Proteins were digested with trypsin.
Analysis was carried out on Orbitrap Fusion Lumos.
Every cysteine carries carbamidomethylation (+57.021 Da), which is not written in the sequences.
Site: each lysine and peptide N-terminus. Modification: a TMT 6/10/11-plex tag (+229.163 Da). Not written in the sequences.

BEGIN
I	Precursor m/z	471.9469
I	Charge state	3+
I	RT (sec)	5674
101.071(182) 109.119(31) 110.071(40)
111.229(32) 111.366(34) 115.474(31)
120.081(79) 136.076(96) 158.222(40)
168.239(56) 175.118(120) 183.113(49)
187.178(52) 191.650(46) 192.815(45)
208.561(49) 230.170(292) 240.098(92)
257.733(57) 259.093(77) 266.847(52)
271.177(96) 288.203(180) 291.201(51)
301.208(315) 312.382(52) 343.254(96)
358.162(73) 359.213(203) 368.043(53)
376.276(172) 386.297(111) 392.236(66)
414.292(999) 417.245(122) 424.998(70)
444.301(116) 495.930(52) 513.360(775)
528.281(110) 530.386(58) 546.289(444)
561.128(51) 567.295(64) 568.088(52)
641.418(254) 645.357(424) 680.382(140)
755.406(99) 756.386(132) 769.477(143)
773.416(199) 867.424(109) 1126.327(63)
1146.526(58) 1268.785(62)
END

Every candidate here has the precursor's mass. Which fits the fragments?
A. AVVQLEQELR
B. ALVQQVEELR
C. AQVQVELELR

B

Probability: 99%
Assigned peaks: 175.118 y1; 288.203 y2; 417.245 y3; 546.289 y4; 645.357 y5; 773.416 y6; 301.208 b1; 414.292 b2; 513.360 b3; 641.418 b4; 769.477 b5; 271.177 y2-NH3; 528.281 y4-H2O; 755.406 y6-H2O; 756.386 y6-NH3; 386.297 a2; 259.093 internal EE; 358.162 internal VEE; 101.071 imm Q; 230.170 whole tag